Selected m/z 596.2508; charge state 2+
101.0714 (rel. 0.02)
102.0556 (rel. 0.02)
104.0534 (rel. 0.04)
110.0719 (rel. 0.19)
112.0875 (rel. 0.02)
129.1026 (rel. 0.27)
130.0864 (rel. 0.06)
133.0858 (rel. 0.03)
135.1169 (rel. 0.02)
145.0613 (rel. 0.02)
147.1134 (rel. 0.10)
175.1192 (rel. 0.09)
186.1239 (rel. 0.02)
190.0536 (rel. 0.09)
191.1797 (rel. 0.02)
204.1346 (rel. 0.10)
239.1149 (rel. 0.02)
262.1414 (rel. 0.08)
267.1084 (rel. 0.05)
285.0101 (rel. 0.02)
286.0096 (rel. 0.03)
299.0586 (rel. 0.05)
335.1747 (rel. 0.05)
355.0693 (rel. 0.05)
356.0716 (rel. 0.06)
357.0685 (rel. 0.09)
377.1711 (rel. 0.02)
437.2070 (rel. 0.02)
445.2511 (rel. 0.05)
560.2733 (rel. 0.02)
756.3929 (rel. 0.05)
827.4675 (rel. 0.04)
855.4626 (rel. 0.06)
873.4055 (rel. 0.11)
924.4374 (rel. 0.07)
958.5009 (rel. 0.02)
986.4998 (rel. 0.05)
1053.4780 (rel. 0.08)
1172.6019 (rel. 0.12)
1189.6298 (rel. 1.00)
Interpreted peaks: 175.12 (y1), 445.25 (y4), 560.27 (y5), 873.41 (y8), 437.21 (y8++), 190.05 (b1), 101.07 (Q immonium), 102.06 (E immonium), 104.05 (M immonium), 112.09 (R-NH3 immonium)
Putative peptide: [Acetyl]-M[Oxidation]EPDTDAAQR
Chance of being right: 90%
PTMs: acetylation on the N-terminus and oxidation on M1
Chemical formula: C46H74N14O21S
Monoisotopic mass: 1190.4874 Da
Precursor mass error: -0.3 ppm
Backbone bonds with an ion: 5 of 9
Precursor neutral mass: 1190.487 Da
Stretches of unproven order: P3-T5, A7-Q9

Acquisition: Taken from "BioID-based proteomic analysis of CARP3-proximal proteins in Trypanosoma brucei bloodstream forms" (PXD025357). Biological source: Trypanosoma brucei. Conditions of this sample: material: cells; time: bloodstream form. Cleavage enzyme: trypsin. MS used: Q Exactive. Where isotope peaks gave a fragment's charge, it was converted to its singly charged m/z.